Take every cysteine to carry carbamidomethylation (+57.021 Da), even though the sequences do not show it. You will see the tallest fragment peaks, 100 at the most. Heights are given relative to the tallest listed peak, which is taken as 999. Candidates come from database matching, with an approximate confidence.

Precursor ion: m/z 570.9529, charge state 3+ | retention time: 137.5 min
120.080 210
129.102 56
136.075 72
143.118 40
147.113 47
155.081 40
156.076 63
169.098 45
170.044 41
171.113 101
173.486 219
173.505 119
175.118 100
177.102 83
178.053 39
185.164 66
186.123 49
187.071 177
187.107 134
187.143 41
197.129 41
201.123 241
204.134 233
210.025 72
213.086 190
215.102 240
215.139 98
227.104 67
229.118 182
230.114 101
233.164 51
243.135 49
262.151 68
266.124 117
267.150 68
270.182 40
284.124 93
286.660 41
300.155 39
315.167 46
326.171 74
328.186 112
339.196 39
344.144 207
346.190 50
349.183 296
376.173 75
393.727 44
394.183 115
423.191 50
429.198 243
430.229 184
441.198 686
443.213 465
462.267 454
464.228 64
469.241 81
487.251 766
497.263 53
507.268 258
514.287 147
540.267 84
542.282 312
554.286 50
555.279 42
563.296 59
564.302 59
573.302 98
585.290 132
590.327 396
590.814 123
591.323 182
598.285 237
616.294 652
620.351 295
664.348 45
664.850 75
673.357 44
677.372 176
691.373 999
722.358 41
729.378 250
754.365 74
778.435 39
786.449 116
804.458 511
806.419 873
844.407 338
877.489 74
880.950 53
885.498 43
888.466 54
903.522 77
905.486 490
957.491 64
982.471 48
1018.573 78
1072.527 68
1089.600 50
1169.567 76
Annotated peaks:
y1-H2O 129.102
y1 147.113
y2-H2O 186.123
a2 187.107
y2 204.134
b2 215.102
internal EGP 284.124
internal IEG 300.155
y3-H2O 315.167
internal PDL 326.171
b3 328.186
internal DID 344.144
y4 430.229
internal PDLD 441.198
b4 443.213
y5-H2O 469.241
y5 487.251
a5 514.287
b5 542.282
internal PDLDI 554.286
y11^2 585.290
y6-H2O 598.285
y6 616.294
y7 729.378
b7 754.365
y8 844.407
y9 957.491
b9 982.471
y11 1169.567
Assignment: VDIDVPDLDIEGPEGK (high, 99%)
Mass error: +0.5 ppm
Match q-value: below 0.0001
Species: Mus musculus
Order taken from the database: V1-D2, P6-D7, P13-E14
Probable second peptide in the scan: HQQLLGEVLTQLSSR, 3+, precursor 570.32. Ions: y1 175.118, y2 262.151, b2 266.124, y3 349.183, b3 394.183, y4 462.267, b4 507.268, y5 590.327, b5 620.351, b6 677.372, y6 691.373, y7 804.458, b7 806.419, y8 903.522, b8 905.486, b9 1018.573

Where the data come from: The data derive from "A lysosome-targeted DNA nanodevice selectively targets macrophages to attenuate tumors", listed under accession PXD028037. Derived from Mus musculus. The digest was prepared with trypsin. Mass spectrometer Orbitrap Fusion Lumos, fragmentation HCD.